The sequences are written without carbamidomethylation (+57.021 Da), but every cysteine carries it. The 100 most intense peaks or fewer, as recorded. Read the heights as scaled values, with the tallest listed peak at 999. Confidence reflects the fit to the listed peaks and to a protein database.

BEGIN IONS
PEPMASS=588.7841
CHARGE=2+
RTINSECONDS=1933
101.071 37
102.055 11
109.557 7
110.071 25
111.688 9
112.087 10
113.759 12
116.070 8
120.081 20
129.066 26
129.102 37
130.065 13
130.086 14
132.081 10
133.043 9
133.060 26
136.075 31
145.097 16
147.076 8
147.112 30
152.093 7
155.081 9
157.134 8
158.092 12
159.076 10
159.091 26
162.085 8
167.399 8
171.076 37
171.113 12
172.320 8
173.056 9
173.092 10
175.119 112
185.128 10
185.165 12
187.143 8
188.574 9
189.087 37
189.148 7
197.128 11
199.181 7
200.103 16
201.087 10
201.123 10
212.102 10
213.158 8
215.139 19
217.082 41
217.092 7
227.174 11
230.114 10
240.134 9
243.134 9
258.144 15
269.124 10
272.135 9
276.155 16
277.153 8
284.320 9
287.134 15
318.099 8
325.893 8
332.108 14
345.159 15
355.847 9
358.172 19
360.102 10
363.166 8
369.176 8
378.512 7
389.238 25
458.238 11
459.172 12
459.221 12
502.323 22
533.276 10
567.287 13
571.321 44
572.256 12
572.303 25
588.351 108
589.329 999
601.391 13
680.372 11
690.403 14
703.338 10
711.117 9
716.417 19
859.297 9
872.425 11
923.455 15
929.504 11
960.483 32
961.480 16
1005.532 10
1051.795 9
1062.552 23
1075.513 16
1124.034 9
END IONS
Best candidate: TDDEDVLLEK
Certainty: 99%
Mods: none | Chemical formula: C49H81N11O22 | Calculated mass: 1175.5558 Da | Precursor error: -1.8 ppm | Cleavages seen: 9 of 9 | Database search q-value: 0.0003 | Protein: Anthranilate synthase component 1 (trpE, P9WFX3) | Taxon: Mycobacterium tuberculosis | Order not shown by the fragments: none
Assignments:
- 147.112: y1+
- 276.155: y2+
- 389.238: y3+
- 502.323: y4+
- 601.391: y5+
- 716.417: y6+
- 960.483: y8+
- 1075.513: y9+
- 217.082: b2+
- 332.108: b3+
- 129.102: y1-H2O+
- 130.086: y1-NH3+
- 258.144: y2-H2O+
- 189.087: a2+
- 102.055: imm(E)
- 961.480: y8+ isotope

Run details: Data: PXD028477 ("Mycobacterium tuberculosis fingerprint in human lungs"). Organisms in this study: Homo sapiens and Mycobacterium tuberculosis H37Rv. Conditions of this sample: material: exhaled breath condensate; extract: total protein, trypsin digest. Digestion enzyme: trypsin. Tandem mass spectra were obtained on Q Exactive HF-X.